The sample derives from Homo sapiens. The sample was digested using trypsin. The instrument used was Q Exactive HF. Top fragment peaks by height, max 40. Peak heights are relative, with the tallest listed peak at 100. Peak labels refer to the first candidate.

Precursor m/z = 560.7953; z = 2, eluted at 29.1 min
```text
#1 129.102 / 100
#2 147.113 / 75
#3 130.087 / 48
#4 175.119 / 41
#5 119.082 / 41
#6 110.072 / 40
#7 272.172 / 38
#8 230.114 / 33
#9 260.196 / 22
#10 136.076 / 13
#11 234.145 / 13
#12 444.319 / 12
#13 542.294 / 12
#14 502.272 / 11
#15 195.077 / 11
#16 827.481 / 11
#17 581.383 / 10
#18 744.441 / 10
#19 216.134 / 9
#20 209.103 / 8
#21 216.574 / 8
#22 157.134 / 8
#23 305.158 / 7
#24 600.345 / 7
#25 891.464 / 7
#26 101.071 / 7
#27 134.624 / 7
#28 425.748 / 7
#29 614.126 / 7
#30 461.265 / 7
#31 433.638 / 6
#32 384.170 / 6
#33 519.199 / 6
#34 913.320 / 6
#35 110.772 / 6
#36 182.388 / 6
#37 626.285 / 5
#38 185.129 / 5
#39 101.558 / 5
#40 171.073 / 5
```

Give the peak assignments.
y1: 147.113
y2: 260.196
y4: 444.319
y5: 581.383
y6: 744.441
y7: 891.464
b2: 230.114
y1-H2O: 129.102
y1-NH3: 130.087
y7-CH4SO: 827.481
internal-M[+15.9949]YHA: 519.199
Imm-Q: 101.071
Imm-H: 110.072
Imm-Y: 136.076

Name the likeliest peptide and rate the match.
TQM[+15.9949]YHALLK
Confidence: confident, 99%

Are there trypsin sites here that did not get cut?
There are none.

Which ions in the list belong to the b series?
b2.

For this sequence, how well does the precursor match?
From the calculated m/z, 560.7946, an error of +1.2 ppm follows.

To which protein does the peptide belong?
Aldehyde oxidase (AOX1, Q06278), residues 331 to 339.